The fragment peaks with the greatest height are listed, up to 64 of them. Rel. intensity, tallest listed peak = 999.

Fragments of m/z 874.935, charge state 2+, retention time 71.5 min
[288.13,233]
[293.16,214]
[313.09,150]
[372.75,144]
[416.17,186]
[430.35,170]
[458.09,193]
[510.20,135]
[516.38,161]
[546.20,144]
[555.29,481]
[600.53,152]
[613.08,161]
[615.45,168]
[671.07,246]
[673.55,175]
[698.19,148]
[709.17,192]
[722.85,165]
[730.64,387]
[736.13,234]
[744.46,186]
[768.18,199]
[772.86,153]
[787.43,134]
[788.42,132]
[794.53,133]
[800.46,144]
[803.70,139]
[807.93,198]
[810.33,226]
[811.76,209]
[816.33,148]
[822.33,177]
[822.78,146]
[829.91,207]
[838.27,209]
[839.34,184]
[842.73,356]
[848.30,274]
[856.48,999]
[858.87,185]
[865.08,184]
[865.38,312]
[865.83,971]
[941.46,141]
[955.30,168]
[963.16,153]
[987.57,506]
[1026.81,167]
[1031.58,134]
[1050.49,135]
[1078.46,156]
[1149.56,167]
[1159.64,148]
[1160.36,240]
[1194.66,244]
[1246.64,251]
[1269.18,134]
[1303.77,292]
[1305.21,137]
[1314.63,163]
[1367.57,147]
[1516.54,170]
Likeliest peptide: M[+15.9949]VLTETAPGETVESIR
ID confidence: tentative
Matched peaks:
[288.13,233] y2
[293.16,214] n/a
[313.09,150] n/a
[372.75,144] n/a
[416.17,186] n/a
[430.35,170] n/a
[458.09,193] n/a
[510.20,135] n/a
[516.38,161] n/a
[546.20,144] n/a
[555.29,481] n/a
[600.53,152] n/a
[613.08,161] n/a
[615.45,168] n/a
[671.07,246] n/a
[673.55,175] n/a
[698.19,148] n/a
[709.17,192] n/a
[722.85,165] n/a
[730.64,387] n/a
[736.13,234] n/a
[744.46,186] b7-H2O
[768.18,199] n/a
[772.86,153] n/a
[787.43,134] n/a
[788.42,132] n/a
[794.53,133] n/a
[800.46,144] n/a
[803.70,139] n/a
[807.93,198] n/a
[810.33,226] n/a
[811.76,209] n/a
[816.33,148] y7-NH3
[822.33,177] n/a
[822.78,146] n/a
[829.91,207] n/a
[838.27,209] n/a
[839.34,184] n/a
[842.73,356] n/a
[848.30,274] n/a
[856.48,999] n/a
[858.87,185] n/a
[865.08,184] n/a
[865.38,312] n/a
[865.83,971] precursor-H2O^2+
[941.46,141] n/a
[955.30,168] n/a
[963.16,153] n/a
[987.57,506] y9
[1026.81,167] n/a
[1031.58,134] n/a
[1050.49,135] n/a
[1078.46,156] n/a
[1149.56,167] n/a
[1159.64,148] y11
[1160.36,240] n/a
[1194.66,244] n/a
[1246.64,251] n/a
[1269.18,134] n/a
[1303.77,292] n/a
[1305.21,137] n/a
[1314.63,163] n/a
[1367.57,147] n/a
[1516.54,170] n/a

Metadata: Sampled organism(s): Prymnesium parvum. Enzyme: trypsin. The fragmentation method was CID, and the measurements were made on Orbitrap Fusion. Fragment m/z values are accurate only to about 0.5.